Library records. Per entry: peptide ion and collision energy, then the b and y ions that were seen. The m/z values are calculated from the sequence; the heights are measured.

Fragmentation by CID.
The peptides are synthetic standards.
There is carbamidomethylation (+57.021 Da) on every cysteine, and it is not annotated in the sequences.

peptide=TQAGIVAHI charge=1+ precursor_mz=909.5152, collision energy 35
269.161 7 <y2+>
301.151 1 <b3+>
340.198 17 <y3+>
358.172 1 <b4+>
439.266 21 <y4+>
471.256 5 <b5+>
552.350 11 <y5+>
570.325 7 <b6+>
609.372 12 <y6+>
641.362 16 <b7+>
680.409 29 <y7+>
778.421 100 <b8+>
808.468 1 <y8+>

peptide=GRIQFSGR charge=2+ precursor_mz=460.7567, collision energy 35
175.119 30 <y1+>
214.130 24 <b2+>
228.140 3 <b4++>
232.140 8 <y2+>
233.624 4 <y4++>
297.653 1 <y5++>
319.172 26 <y3+>
327.214 12 <b3+>
345.190 13 <b6++>
354.195 43 <y6++>
373.701 5 <b7++>
432.246 24 <y7++>
455.272 42 <b4+>
466.241 43 <y4+>
594.299 59 <y5+>
602.341 28 <b5+>
689.373 34 <b6+>
707.383 100 <y6+>
746.394 53 <b7+>
863.485 1 <y7+>

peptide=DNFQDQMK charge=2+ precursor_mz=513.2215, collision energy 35
147.113 3 <y1+>
230.077 23 <b2+>
261.123 2 <y4++>
278.153 21 <y2+>
325.152 1 <y5++>
377.146 14 <b3+>
398.687 15 <y6++>
406.212 20 <y3+>
455.708 5 <y7++>
521.239 28 <y4+>
620.231 13 <b5+>
649.297 39 <y5+>
748.290 100 <b6+>
796.366 55 <y6+>
879.330 11 <b7+>
910.409 1 <y7+>

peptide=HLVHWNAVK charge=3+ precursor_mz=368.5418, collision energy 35
126.079 1 <b2++>
147.113 10 <y1+>
159.113 11 <y3++>
175.613 1 <b3++>
216.134 1 <y4++>
244.142 17 <b4++>
246.181 2 <y2+>
251.150 12 <b2+>
309.174 6 <y5++>
317.218 5 <y3+>
337.182 8 <b5++>
350.219 13 <b3+>
394.204 36 <b6++>
427.238 9 <y7++>
429.722 100 <b7++>
431.261 14 <y4+>
479.256 12 <b8++>
483.780 9 <y8++>
487.278 18 <b4+>
617.341 19 <y5+>
673.357 1 <b5+>
754.399 1 <y6+>
787.400 1 <b6+>
853.468 1 <y7+>
858.437 2 <b7+>

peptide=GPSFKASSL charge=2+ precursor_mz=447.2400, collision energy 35
132.102 12 <y1+>
155.081 43 <b2+>
219.134 28 <y2+>
242.114 18 <b3+>
253.153 1 <y5++>
259.142 1 <b5++>
306.166 6 <y3+>
326.687 1 <y6++>
338.177 3 <b7++>
370.203 21 <y7++>
377.203 9 <y4+>
381.693 14 <b8++>
389.182 13 <b4+>
418.729 31 <y8++>
505.298 53 <y5+>
517.277 14 <b5+>
588.314 11 <b6+>
652.366 47 <y6+>
675.346 33 <b7+>
739.398 100 <y7+>
762.378 45 <b8+>
836.451 1 <y8+>

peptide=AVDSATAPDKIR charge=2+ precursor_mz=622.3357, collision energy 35
175.119 1 <y1+>
286.140 6 <b3+>
288.203 3 <y2+>
350.211 1 <y6++>
373.172 5 <b4+>
400.735 4 <y7++>
416.298 50 <y3+>
436.253 5 <y8++>
444.209 6 <b5+>
479.769 57 <y9++>
531.325 3 <y4+>
535.280 2 <b11++>
537.283 84 <y10++>
545.257 9 <b6+>
586.817 10 <y11++>
616.294 3 <b7+>
628.378 53 <y5+>
699.415 49 <y6+>
800.462 100 <y7+>
828.373 4 <b9+>
871.500 24 <y8+>
956.468 1 <b10+>
958.532 13 <y9+>
1069.552 8 <b11+>
1073.559 22 <y10+>
1172.627 1 <y11+>

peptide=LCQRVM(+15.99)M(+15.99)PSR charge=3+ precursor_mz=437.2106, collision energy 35
175.119 1 <y1+>
180.106 1 <y3++>
253.623 1 <y4++>
262.151 1 <y2+>
274.122 12 <b2+>
279.644 1 <b4++>
327.141 1 <y5++>
329.179 2 <b5++>
359.204 3 <y3+>
376.675 1 <y6++>
402.181 1 <b3+>
402.696 2 <b6++>
454.726 4 <y7++>
476.214 2 <b7++>
506.239 2 <y4+>
518.755 100 <y8++>
524.740 1 <b8++>
558.282 1 <b4+>
568.256 1 <b9++>
598.770 39 <y9++>
653.275 1 <y5+>
657.350 1 <b5+>
752.343 1 <y6+>
804.385 1 <b6+>
951.421 1 <b7+>
1036.503 1 <y8+>

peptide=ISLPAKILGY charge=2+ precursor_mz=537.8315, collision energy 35
182.081 4 <y1+>
201.123 5 <b2+>
239.103 9 <y2+>
297.186 5 <y5++>
314.207 4 <b3+>
352.187 4 <y3+>
362.242 1 <b7++>
381.231 12 <y7++>
411.260 2 <b4+>
418.784 2 <b8++>
437.773 44 <y8++>
447.295 3 <b9++>
465.271 5 <y4+>
481.289 12 <y9++>
482.297 3 <b5+>
593.366 3 <y5+>
610.392 2 <b6+>
664.403 3 <y6+>
723.476 8 <b7+>
761.456 100 <y7+>
836.560 21 <b8+>
874.540 11 <y8+>
893.582 7 <b9+>
961.572 6 <y9+>

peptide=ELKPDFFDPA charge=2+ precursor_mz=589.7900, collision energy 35
187.108 79 <y2+>
243.134 2 <b2+>
302.135 36 <y3+>
371.229 7 <b3+>
449.203 16 <y4+>
468.282 2 <b4+>
496.740 5 <b8++>
525.269 1 <y9++>
545.266 50 <b9++>
583.309 2 <b5+>
596.271 1 <y5+>
730.377 7 <b6+>
808.351 36 <y7+>
877.445 17 <b7+>
936.446 16 <y8+>
992.472 100 <b8+>